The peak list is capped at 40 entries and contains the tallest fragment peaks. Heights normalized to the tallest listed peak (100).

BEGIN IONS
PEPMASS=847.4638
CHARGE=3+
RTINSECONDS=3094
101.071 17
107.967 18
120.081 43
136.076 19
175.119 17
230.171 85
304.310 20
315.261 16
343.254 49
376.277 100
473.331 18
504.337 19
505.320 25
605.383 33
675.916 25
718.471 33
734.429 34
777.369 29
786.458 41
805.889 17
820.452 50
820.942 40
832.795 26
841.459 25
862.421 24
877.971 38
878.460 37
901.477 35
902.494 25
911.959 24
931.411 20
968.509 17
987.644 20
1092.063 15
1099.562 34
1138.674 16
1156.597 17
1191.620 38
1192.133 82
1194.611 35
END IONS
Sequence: (+229.16)-LGGTIDDC(+57.02)ELVEGLVLTQK(+229.16), carrying a sodium ion in place of a proton (+21.982 Da) at an undetermined site
Estimated probability: 90%
Protein: T-complex protein 1 subunit delta (Cct4, Q7TPB1); Position in protein: 214-232; Protein's organism: Rattus norvegicus; Measured neutral mass: 2539.370 Da
Marked peaks: 376.277 is y_1, 504.337 is y_2, 605.383 is y_3, 718.471 is y_4, 987.644 is y_7, 1138.674 is y_8, 675.916 is y_10++, 820.452 is y_12++, 877.971 is y_13++, 1099.562 is y_18++, 343.254 is b_1, 786.458 is b_6, 901.477 is b_7, 315.261 is a_1, 841.459 is precursor-H2O+++, 101.071 is Imm-Q, 230.171 is whole tag

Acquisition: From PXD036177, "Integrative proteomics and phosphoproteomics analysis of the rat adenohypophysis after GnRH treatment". Sample organism: Rattus norvegicus. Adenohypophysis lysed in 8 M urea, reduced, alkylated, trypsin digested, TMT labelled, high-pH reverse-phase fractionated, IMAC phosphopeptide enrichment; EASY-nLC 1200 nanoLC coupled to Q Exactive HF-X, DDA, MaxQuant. Sample conditions: material: adenohypophysis; multiplexed conditions: negative control and GnRH (gonadorelin) treated. The peptides result from digestion with trypsin. Precursor fragmentation: HCD.